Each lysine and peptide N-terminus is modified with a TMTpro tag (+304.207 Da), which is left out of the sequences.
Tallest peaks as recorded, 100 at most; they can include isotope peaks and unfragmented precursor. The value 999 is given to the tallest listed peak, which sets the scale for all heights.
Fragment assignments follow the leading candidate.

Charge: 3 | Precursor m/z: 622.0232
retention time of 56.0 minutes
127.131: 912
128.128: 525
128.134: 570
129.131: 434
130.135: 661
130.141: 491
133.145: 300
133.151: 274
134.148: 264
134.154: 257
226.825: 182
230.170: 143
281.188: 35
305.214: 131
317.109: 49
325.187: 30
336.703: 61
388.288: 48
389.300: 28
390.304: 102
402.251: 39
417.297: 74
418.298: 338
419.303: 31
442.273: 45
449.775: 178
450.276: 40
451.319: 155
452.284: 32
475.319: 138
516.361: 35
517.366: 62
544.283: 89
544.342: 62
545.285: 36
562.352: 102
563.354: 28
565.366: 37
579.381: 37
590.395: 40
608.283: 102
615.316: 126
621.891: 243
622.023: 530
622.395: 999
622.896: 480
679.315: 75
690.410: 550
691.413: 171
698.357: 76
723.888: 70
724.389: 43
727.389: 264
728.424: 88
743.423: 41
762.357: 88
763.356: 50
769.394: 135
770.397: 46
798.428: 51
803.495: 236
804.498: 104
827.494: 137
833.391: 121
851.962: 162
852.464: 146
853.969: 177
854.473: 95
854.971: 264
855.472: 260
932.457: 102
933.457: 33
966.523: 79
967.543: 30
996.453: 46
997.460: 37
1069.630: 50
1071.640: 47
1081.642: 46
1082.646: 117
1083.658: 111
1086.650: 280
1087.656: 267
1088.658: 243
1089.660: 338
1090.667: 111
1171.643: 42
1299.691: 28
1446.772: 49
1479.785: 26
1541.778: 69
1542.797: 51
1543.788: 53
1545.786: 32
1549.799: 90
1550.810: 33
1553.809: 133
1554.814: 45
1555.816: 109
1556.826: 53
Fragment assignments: y4^2+ 449.775, y7 +GTD 1171.643, y8 +Q 1299.691, y9 +F 1446.772, y9^2+ 723.888, b1 +I 418.298, b2 +F 565.366, b6 966.523, y2-17 590.395, a1 390.304, p^3+ 622.023, whole tag 305.214, reporter ion 127.131, reporter ion 128.128, reporter ion 128.134, reporter ion 129.131, reporter ion 130.135, reporter ion 130.141, reporter ion 133.145, reporter ion 133.151, reporter ion 134.148, reporter ion 134.154, b1 iso1 419.303, y4^2+ iso1 450.276, y9^2+ iso1 724.389
Putative peptide: IFQGTDYQKR
Estimated confidence: fairly confident
Alternative assignments: none close
Molecular formula: C72[13C]14H136N18[15N]4O23; Calculated mass: 1863.0500 Da; Error: -1.2 ppm; Intensity explained: 41%; Backbone bonds with an ion: 4 of 9; Source protein: 3-oxoacid CoA-transferase subunit A (Bd2096, Q6MLB8); Taxon: Bdellovibrio bacteriovorus; Measured neutral mass: 1863.048 Da; Order not fixed by the main ion series: G4-D6, Y7-R10
Probably mixed in: LGSQIYAM(ox)AGM(ox)QTR (3+, m/z 621.65): b2 475.319, b3 562.352, y5 608.283, y6 679.315, b4 690.410, b5 803.495

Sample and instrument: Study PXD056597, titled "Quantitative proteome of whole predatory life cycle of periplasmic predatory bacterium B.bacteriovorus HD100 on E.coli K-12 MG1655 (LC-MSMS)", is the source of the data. Sample organism: Bdellovibrio bacteriovorus HD100. Sample details: strain: HD100 and K-12 MG1655; material: cell pellet; genotype: wild type; medium: Ca/HEPES buffer. enzyme=trypsin. MS/MS acquired on Orbitrap Fusion Lumos.